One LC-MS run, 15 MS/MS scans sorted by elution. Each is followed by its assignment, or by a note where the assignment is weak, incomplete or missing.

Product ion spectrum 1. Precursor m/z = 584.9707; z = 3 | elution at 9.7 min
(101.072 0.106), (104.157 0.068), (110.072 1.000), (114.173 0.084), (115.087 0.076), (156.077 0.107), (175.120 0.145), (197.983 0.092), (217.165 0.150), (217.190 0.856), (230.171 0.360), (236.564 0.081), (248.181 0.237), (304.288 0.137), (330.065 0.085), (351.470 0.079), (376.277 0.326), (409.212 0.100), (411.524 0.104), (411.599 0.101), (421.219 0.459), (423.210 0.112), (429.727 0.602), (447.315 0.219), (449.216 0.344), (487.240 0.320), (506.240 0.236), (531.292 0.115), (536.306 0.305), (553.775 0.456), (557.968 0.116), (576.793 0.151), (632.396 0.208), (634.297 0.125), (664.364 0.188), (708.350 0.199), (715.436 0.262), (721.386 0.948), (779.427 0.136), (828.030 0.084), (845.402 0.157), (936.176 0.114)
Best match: [+229.1629]-YNNSHQM[+15.9949]GQAK[+229.1629] selected as M+1
Probability correct: 0.99
Runners-up: none close
Mods: a TMT 6/10/11-plex tag on the N-terminus, oxidation on M7 and a TMT 6/10/11-plex tag on K11; Monoisotopic mass: 1750.8826 Da; Observed mass: 1751.890 Da (M+1 peak)
Ions assigned: 101.07 imm. Q, 110.07 imm. H, 230.17 cleaved tag, 376.28 y1, 423.21 b5++, 447.32 y2, 487.24 b6++, 632.40 y4, 708.35 b4, 715.44 y5-CH4SO, 779.43 y5, 845.40 b5

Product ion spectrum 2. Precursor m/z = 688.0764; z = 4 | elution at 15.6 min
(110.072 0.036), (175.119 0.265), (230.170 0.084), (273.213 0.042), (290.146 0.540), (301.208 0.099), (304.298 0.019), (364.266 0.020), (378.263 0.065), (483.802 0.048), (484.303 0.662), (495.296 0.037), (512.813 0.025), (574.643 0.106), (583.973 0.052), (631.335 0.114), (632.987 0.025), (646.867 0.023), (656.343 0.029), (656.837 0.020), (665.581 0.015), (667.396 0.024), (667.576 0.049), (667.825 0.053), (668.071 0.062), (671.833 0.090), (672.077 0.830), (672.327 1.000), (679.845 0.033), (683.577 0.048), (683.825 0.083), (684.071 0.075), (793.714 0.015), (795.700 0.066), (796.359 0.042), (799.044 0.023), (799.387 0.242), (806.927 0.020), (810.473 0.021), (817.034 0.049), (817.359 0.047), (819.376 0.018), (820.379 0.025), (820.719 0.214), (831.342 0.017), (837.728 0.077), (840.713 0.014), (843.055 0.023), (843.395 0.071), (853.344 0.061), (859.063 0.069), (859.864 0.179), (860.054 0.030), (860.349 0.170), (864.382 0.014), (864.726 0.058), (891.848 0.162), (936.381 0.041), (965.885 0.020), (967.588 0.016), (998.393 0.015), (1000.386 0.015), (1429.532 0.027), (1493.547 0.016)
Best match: unidentified
Observed mass: 2748.276 Da

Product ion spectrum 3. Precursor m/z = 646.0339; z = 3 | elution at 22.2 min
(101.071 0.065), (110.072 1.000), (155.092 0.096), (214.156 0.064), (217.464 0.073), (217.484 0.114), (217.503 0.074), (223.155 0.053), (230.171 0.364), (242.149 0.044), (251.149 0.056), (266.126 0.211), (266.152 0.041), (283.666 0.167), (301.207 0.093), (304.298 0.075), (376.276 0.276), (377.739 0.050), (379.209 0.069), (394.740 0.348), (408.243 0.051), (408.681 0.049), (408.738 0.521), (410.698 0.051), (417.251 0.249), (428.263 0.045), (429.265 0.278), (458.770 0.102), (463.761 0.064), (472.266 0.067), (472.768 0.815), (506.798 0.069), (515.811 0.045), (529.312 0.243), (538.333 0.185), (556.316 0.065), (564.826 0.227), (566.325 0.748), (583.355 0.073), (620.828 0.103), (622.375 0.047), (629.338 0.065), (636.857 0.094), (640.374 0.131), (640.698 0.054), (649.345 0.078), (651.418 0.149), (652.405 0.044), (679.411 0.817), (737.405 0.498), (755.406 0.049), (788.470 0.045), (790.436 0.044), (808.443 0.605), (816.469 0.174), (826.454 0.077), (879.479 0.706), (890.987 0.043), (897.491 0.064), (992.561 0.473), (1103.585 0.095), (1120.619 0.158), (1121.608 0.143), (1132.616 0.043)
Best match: [+229.1629]-AQHLHQLAADT[-18.0106]YK[+229.1629]
Probability correct: 0.80
Runners-up: [+229.1629]-AQHLHQLAAD[-18.0106]TYK[+229.1629] - 0.05
Same sequence; the site is what is uncertain.
Observed mass: 1935.080 Da
Ions assigned, taking the likeliest candidate: 101.07 imm. Q, 110.07 imm. H, 214.16 int QL-CO, 223.16 int HL-CO, 230.17 cleaved tag, 242.15 int QL, 251.15 int HL, 266.13 int QH, 283.67 b3++, 301.21 b1, 376.28 y1, 379.21 int QHL, 408.74 b5++, 429.27 b2, 463.76 b6-H2O++, 472.77 b6++, 529.31 b7++, 538.33 a3, 556.32 b8-NH3++, 564.83 b8++, 566.33 b3, 620.83 y9-NH3++, 622.38 y3, 629.34 y9++, 649.35 b10-NH3++, 651.42 a4, 679.41 b4, 737.41 y4, 788.47 a5, 790.44 y5-H2O, 808.44 y5, 816.47 b5, 879.48 y6, 992.56 y7, 1103.59 y8-NH3, 1120.62 y8

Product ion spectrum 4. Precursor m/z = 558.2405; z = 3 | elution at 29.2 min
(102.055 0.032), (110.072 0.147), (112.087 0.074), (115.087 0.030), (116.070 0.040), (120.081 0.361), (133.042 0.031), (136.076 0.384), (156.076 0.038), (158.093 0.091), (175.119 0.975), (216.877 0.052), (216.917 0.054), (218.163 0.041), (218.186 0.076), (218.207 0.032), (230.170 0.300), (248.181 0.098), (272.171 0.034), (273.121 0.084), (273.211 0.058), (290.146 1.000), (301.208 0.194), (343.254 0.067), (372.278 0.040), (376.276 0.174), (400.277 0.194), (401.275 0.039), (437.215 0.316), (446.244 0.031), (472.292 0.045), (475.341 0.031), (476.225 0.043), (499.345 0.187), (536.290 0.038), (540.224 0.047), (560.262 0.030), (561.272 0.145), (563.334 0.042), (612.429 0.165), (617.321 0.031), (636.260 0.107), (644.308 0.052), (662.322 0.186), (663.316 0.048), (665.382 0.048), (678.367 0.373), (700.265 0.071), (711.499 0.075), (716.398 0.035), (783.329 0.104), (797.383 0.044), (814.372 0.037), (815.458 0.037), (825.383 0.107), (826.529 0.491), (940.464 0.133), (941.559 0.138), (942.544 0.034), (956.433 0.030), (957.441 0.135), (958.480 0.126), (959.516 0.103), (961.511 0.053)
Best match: [+229.1629]-ESDTYFC[+57.0215]M[+15.9949]SMR selected as M+1
Probability correct: 0.80
Runners-up: [+229.1629]-ESDTYFC[+57.0215]MSM[+15.9949]R selected as M+1 - 0.20
Same sequence; the site is what is uncertain.
Observed mass: 1671.700 Da (M+1 peak)
Ions assigned, taking the likeliest candidate: 102.06 imm. E, 112.09 imm. R-NH3, 120.08 imm. F, 133.04 imm. C(cam), 136.08 imm. Y, 158.09 y1-NH3, 175.12 y1, 230.17 cleaved tag, 446.24 b2, 540.22 y4, 561.27 b3, 636.26 y5-CH4SO, 644.31 b4-H2O, 662.32 b4, 700.27 y5, 783.33 y6-CH4SO, 825.38 b5

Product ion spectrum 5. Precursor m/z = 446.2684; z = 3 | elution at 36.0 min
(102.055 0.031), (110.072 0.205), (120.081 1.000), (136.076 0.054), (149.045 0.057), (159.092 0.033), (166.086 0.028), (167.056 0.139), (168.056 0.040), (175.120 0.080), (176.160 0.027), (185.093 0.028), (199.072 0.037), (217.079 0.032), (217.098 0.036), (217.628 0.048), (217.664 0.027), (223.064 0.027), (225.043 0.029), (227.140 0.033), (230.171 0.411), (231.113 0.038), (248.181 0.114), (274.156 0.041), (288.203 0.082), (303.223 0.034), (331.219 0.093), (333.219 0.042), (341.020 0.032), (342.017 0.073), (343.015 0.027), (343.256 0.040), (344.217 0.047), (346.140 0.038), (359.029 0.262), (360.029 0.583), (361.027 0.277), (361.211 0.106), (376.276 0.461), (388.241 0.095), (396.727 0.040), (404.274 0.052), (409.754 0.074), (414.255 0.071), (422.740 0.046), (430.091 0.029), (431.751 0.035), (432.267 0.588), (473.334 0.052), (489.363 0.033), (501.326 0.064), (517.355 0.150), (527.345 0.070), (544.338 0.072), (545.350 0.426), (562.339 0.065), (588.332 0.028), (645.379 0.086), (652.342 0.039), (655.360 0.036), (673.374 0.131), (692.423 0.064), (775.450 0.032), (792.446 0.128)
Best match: [+229.1629]-TTIFT[-18.0106]DAK[+229.1629]
Probability correct: 0.80
Runners-up: [+229.1629]-TTIFTD[-18.0106]AK[+229.1629] - 0.05
Same sequence; the site is what is uncertain.
Observed mass: 1335.783 Da
Ions assigned, taking the likeliest candidate: 120.08 imm. F, 199.07 int T[-18.0106]D, 230.17 cleaved tag, 231.11 int FT[-18.0106], 303.22 a1, 331.22 b1, 346.14 int FT[-18.0106]D, 376.28 y1, 396.73 y5++, 404.27 a2, 414.26 b2-H2O, 432.27 b2, 517.36 a3, 527.35 b3-H2O, 545.35 b3, 562.34 y3, 645.38 y4, 692.42 b4, 775.45 b5, 792.45 y5

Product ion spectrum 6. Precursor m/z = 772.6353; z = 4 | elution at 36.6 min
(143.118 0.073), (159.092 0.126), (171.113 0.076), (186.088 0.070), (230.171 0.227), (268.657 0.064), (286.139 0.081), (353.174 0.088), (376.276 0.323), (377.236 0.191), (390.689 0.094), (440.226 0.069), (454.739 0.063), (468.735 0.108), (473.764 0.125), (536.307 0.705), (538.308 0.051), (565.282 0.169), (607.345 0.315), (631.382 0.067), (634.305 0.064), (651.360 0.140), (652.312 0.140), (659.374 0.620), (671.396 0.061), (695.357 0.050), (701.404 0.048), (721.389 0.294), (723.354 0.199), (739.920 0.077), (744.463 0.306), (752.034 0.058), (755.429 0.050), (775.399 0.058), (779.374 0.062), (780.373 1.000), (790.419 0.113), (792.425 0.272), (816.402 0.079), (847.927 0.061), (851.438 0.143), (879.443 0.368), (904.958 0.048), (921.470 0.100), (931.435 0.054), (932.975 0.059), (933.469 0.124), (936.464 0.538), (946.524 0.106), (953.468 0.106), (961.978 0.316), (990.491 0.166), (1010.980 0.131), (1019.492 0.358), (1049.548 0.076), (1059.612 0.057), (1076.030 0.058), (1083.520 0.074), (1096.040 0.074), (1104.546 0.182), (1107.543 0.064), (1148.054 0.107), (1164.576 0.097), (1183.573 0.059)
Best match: [+229.1629]-GYDSAGVGLDGGNDK[+229.1629]DWEANAC[+57.0215]K[+229.1629] selected as M+1
Probability correct: 0.99
Runners-up: none close
Mods: a TMT 6/10/11-plex tag on the N-terminus, a TMT 6/10/11-plex tag on K15, carbamidomethylation on C22 and a TMT 6/10/11-plex tag on K23; Monoisotopic mass: 3085.5020 Da; Observed mass: 3086.512 Da (M+1 peak)
Ions assigned: 143.12 int GL-CO, 159.09 imm. W, 171.11 int GL, 186.09 int AN, 230.17 cleaved tag, 268.66 y2++, 286.14 int GLD, 376.28 y1, 536.31 y2, 565.28 b3, 607.35 y3, 634.31 b4-H2O, 652.31 b4, 659.37 int K[+229.1629]DW, 695.36 a5, 721.39 y4, 723.35 b5, 775.40 y5-NH3, 780.37 b6, 790.42 y9++, 792.43 y5, 847.93 y10++, 879.44 b7, 904.96 y11++, 921.47 y6, 932.98 b15++, 933.47 y12++, 936.46 b8, 953.47 y13-NH3++, 961.98 y13++, 990.49 b16++, 1010.98 y14-NH3++, 1019.49 y14++, 1049.55 b9, 1076.03 y15++, 1096.04 y16-NH3++, 1104.55 y16++, 1107.54 y7, 1148.05 b18++, 1164.58 b10, 1183.57 b19++

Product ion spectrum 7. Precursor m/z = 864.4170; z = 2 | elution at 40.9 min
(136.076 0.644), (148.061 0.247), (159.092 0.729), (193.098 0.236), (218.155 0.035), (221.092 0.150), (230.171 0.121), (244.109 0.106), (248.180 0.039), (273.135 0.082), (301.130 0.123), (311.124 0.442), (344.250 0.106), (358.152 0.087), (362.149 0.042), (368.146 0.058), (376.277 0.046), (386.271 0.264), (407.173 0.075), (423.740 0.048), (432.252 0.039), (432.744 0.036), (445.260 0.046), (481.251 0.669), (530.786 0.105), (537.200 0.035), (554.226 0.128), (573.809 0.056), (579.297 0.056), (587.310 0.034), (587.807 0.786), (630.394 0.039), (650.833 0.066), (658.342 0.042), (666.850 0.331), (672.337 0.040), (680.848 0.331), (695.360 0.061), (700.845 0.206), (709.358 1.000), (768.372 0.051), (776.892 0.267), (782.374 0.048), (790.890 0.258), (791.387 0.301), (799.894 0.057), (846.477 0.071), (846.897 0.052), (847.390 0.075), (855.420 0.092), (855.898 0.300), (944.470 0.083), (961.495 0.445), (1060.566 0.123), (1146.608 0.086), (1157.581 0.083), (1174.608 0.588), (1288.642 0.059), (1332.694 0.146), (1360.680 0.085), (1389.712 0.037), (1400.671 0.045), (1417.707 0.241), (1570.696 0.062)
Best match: [+229.1629]-RPFSEDVNWGYE
Probability correct: 0.99
Runners-up: none close
Mods: a TMT 6/10/11-plex tag on the N-terminus; Monoisotopic mass: 1726.8154 Da; Observed mass: 1726.819 Da; Specificity: one end was not made by the enzyme
Ions assigned: 136.08 imm. Y, 148.06 y1, 159.09 imm. W, 193.10 int GY-CO, 221.09 int GY, 230.17 cleaved tag, 244.11 int WG, 273.14 int NW-CO, 301.13 int NW, 311.12 y2, 358.15 int NWG, 368.15 y3, 386.27 b1, 407.17 int WGY, 481.25 b6++, 530.79 b7++, 554.23 y4, 579.30 b8-NH3++, 587.81 b8++, 630.39 b3, 672.34 b9-NH3++, 680.85 b9++, 700.85 b10-NH3++, 709.36 b10++, 782.37 b11-NH3++, 790.89 b11++, 791.39 b11++ iso1, 846.48 b5, 855.90 precursor-NH3++, 944.47 b6-NH3, 961.50 b6, 1060.57 b7, 1146.61 a8, 1157.58 b8-NH3, 1174.61 b8, 1332.69 a9, 1360.68 b9, 1389.71 a10, 1400.67 b10-NH3, 1417.71 b10

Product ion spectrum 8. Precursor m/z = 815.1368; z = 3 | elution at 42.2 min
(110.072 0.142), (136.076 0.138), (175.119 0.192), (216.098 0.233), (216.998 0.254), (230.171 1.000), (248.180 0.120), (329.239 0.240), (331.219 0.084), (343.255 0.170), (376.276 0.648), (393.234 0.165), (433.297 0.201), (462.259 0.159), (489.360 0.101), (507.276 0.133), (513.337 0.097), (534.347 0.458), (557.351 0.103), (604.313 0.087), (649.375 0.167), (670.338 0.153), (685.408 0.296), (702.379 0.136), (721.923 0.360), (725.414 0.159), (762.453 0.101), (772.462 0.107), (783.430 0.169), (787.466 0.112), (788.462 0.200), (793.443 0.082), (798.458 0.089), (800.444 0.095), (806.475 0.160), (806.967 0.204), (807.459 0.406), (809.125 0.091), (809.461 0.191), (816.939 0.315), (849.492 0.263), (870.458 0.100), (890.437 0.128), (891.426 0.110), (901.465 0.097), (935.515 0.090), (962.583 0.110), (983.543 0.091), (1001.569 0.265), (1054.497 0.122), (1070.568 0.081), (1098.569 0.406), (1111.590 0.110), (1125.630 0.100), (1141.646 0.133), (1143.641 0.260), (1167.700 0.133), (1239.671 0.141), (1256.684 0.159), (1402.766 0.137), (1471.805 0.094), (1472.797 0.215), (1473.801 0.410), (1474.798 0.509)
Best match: [+229.1629]-NQATQEIAK[+229.1629]PSELLTSVR
Probability correct: 0.30
Runners-up: [+229.1629]-LHLPPALSAPGSDRSGGPAGK[+229.1629] - 0.10
The fragments do not clearly separate these candidates.
Observed mass: 2442.389 Da
Ions assigned, taking the likeliest candidate: 175.12 y1, 230.17 cleaved tag, 462.26 y4, 557.35 y5-H2O, 721.92 b9++, 800.44 y7-NH3, 809.13 precursor-H2O+++, 809.46 precursor-NH3+++, 901.47 b6, 983.54 y9-H2O, 1001.57 y9

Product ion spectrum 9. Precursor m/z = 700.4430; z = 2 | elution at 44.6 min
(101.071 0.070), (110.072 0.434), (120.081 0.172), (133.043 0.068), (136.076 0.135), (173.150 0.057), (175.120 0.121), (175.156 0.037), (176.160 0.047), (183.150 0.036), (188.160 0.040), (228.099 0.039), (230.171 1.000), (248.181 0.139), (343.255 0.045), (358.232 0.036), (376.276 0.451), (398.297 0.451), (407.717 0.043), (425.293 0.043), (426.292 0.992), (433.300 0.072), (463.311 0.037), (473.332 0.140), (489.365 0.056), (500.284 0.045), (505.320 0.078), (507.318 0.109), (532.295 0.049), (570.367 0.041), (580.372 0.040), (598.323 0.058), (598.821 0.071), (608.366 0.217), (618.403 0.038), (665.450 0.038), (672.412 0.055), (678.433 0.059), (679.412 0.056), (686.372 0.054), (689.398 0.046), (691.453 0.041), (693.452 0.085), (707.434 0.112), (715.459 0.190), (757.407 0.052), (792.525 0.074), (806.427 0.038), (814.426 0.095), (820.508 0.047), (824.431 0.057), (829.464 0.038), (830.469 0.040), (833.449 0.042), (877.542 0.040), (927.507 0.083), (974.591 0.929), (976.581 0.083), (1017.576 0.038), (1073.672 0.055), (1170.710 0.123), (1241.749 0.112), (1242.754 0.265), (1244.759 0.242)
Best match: [+229.1629]-PVPGLVTMK[+229.1629]
Probability correct: 0.99
Runners-up: none close
Mods: a TMT 6/10/11-plex tag on the N-terminus and a TMT 6/10/11-plex tag on K9; Monoisotopic mass: 1398.8674 Da; Observed mass: 1398.871 Da
Ions assigned: 230.17 cleaved tag, 376.28 y1, 398.30 a2, 426.29 b2, 507.32 y2, 580.37 b4, 608.37 y3, 693.45 b5, 707.43 y4, 792.53 b6, 820.51 y5, 877.54 y6, 974.59 y7, 1073.67 y8

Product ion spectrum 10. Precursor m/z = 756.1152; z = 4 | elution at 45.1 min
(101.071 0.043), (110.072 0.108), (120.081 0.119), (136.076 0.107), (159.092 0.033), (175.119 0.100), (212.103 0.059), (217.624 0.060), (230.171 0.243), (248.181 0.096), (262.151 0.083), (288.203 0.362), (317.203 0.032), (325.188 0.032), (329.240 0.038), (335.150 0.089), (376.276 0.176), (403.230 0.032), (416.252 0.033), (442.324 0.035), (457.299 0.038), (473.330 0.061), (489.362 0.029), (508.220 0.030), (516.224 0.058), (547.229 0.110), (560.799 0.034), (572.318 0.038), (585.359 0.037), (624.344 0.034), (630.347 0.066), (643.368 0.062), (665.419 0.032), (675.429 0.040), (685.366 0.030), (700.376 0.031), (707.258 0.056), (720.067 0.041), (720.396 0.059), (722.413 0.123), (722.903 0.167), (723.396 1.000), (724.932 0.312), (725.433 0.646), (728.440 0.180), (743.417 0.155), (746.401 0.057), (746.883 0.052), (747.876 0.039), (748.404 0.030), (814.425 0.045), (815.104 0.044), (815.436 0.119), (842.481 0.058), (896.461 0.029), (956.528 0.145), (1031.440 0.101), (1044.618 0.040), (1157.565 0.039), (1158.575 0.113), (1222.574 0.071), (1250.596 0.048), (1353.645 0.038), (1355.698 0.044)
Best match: [+229.1629]-IEVGDVNPSQTQYISEPNLC[+57.0215]PDC[+57.0215]R selected as M+1
Probability correct: 0.90
Runners-up: none close
Mods: a TMT 6/10/11-plex tag on the N-terminus, carbamidomethylation on C20 and carbamidomethylation on C23; Monoisotopic mass: 3019.4218 Da; Observed mass: 3020.432 Da (M+1 peak)
Ions assigned: 101.07 imm. Q, 136.08 imm. Y, 175.12 y1, 230.17 cleaved tag, 335.15 y2, 516.22 y8++, 547.23 y4, 707.26 y5, 743.42 b5, 842.48 b6, 956.53 b7, 1031.44 y8

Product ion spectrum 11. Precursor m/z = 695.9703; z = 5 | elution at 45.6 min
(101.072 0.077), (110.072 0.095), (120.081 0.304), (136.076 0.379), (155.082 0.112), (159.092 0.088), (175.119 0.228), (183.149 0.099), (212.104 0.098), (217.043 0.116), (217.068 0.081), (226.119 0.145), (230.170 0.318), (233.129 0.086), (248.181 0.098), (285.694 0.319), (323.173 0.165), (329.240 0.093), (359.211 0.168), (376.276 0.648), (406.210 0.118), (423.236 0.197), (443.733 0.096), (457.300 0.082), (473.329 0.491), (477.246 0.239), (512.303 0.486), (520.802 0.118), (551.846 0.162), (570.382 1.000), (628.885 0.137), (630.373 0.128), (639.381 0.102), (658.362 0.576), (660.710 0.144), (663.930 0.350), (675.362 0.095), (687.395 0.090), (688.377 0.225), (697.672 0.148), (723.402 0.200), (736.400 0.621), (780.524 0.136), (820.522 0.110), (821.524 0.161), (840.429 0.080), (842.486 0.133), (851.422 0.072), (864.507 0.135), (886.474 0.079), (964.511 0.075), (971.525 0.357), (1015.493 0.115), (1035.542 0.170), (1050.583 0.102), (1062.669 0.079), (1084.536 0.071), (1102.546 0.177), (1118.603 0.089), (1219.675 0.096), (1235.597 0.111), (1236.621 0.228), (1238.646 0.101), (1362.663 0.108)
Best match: [+229.1629]-GPQPNYESPYPGAPTFGTQPGPPQPLPPK[+229.1629] selected as M+1
Probability correct: 0.90
Runners-up: none close
Mods: a TMT 6/10/11-plex tag on the N-terminus and a TMT 6/10/11-plex tag on K29; Monoisotopic mass: 3473.8025 Da; Observed mass: 3474.815 Da (M+1 peak)
Ions assigned: 101.07 imm. Q, 120.08 imm. F, 136.08 imm. Y, 155.08 int PG, 212.10 int PN, 226.12 int PQ, 230.17 cleaved tag, 285.69 y3++, 323.17 int PQP, 376.28 y1, 473.33 y2, 477.25 int PGPPQ, 512.30 b3, 551.85 y8++, 570.38 y3, 628.89 y10++, 723.40 b5, 780.52 y5, 886.47 b6, 971.53 y17-NH3++, 1015.49 b7, 1084.54 b8-H2O, 1102.55 b8, 1362.66 b10

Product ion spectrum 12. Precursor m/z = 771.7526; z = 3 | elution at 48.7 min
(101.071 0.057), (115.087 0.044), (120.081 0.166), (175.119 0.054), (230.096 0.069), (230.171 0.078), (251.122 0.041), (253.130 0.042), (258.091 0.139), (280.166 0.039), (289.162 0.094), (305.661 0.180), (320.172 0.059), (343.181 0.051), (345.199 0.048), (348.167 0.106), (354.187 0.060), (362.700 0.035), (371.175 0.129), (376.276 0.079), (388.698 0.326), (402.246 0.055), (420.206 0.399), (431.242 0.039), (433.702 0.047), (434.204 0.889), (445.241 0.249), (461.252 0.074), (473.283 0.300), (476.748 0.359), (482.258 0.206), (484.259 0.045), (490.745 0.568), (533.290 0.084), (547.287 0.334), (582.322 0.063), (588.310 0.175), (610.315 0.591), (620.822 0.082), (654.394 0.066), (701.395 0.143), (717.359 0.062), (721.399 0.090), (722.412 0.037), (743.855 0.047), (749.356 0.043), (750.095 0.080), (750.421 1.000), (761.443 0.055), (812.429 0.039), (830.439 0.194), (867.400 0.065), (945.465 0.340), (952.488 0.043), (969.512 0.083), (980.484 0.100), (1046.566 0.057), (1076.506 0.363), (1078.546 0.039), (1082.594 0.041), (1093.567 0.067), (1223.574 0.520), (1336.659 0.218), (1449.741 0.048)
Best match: [+229.1629]-MALSC[+57.0215]SPVRPRPRGSAWR
Probability correct: 0.25
Runners-up: [+229.1629]-M[+15.9949]SINAEDVVVGDLVEVK[+229.1629] with a sodium ion in place of a proton (+21.982 Da); the site is not settled - 0.10
The fragments do not clearly separate these candidates.
Observed mass: 2312.236 Da
Ions assigned, taking the likeliest candidate: 175.12 y1, 230.17 cleaved tag, 533.29 y9-NH3++, 761.44 y13++, 812.43 y7-NH3, 1082.59 y9

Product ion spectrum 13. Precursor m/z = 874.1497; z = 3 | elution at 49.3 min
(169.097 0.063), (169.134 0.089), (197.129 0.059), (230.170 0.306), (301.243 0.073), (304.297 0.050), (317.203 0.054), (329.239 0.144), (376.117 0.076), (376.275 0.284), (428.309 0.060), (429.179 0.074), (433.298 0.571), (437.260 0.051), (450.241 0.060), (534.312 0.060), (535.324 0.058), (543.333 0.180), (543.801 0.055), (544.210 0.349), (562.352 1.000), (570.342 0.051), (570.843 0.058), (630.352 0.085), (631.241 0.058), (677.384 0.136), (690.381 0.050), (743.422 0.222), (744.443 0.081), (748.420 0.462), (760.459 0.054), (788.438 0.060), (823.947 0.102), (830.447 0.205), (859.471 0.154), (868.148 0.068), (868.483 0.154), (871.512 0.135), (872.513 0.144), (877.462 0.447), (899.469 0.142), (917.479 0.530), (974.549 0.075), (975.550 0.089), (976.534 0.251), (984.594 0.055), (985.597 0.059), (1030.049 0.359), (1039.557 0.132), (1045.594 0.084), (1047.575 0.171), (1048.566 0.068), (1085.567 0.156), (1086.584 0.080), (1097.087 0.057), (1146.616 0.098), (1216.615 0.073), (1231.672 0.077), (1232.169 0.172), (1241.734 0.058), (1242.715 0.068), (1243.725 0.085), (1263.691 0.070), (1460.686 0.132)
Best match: none found
Observed mass: 2619.427 Da

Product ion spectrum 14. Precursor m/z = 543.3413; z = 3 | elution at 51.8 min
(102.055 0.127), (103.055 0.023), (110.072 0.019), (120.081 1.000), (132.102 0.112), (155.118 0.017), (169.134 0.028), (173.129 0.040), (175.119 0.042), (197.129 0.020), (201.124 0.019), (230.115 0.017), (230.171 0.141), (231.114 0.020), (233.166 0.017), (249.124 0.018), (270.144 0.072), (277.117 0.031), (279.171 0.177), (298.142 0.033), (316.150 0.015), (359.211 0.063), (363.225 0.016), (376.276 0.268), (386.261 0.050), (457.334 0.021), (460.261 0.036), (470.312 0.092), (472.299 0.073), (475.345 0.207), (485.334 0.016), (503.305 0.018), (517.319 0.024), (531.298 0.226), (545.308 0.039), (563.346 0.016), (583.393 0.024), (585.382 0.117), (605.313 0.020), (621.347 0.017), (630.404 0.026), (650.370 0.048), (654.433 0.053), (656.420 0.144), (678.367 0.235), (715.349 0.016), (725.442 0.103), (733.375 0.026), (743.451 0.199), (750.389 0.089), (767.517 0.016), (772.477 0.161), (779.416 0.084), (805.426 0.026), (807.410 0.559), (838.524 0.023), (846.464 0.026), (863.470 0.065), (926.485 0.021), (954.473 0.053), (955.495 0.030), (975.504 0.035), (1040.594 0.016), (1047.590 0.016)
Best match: [+229.1629]-ELLASIDS[-18.0106]LVK[+229.1629]
Probability correct: 0.50
Runners-up: [+229.1629]-ELLASID[-18.0106]SLVK[+229.1629] - 0.40
Same sequence; the site is what is uncertain.
Observed mass: 1627.002 Da
Ions assigned, taking the likeliest candidate: 102.06 imm. E, 230.17 cleaved tag, 298.14 int IDS[-18.0106], 316.15 int SID, 359.21 b1, 376.28 y1, 457.33 y2-H2O, 472.30 b2, 475.35 y2, 585.38 b3, 656.42 b4, 725.44 b5-H2O, 743.45 b5, 772.48 y5, 838.52 b6-H2O, 1040.59 b8

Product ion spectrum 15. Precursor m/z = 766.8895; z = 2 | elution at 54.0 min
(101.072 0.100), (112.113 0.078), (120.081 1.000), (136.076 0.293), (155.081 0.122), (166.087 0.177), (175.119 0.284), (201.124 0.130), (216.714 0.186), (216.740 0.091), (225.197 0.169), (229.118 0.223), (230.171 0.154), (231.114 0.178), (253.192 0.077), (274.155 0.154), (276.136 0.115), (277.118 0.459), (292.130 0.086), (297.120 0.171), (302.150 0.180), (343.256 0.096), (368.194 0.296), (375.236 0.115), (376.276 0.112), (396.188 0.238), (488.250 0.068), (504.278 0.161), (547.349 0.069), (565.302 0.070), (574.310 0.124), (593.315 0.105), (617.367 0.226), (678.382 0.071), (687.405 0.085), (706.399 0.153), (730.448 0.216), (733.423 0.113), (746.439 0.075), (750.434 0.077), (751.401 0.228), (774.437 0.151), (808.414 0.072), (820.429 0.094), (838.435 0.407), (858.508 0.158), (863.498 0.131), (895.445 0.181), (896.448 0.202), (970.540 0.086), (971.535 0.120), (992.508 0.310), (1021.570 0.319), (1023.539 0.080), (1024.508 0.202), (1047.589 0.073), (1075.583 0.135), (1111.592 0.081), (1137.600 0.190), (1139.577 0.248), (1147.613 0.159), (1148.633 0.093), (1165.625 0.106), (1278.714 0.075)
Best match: [+229.1629]-LM[+15.9949]FNSPGFVEF
Probability correct: 0.99
Runners-up: none close
Mods: a TMT 6/10/11-plex tag on the N-terminus and oxidation on M2; Monoisotopic mass: 1531.7584 Da; Observed mass: 1531.764 Da; Specificity: one end was not made by the enzyme
Ions assigned: 120.08 imm. F, 166.09 y1, 230.17 cleaved tag, 277.12 y2-H2O, 302.15 int PGF, 343.26 b1, 687.41 b4-CH4SO, 751.40 b4, 774.44 b5-CH4SO, 820.43 b5-H2O, 838.44 b5, 992.51 b7, 1075.58 b8-CH4SO, 1139.58 b8

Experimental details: Biological source: Rattus norvegicus. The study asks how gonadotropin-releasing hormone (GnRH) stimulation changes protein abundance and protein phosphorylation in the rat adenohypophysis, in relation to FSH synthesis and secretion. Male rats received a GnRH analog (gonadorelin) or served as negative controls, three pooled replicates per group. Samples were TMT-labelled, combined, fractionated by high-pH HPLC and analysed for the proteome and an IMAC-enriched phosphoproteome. Sample conditions: material: adenohypophysis; multiplexed conditions: negative control and GnRH (gonadorelin) treated. Protein cleavage by trypsin. Acquired on Q Exactive HF with HCD.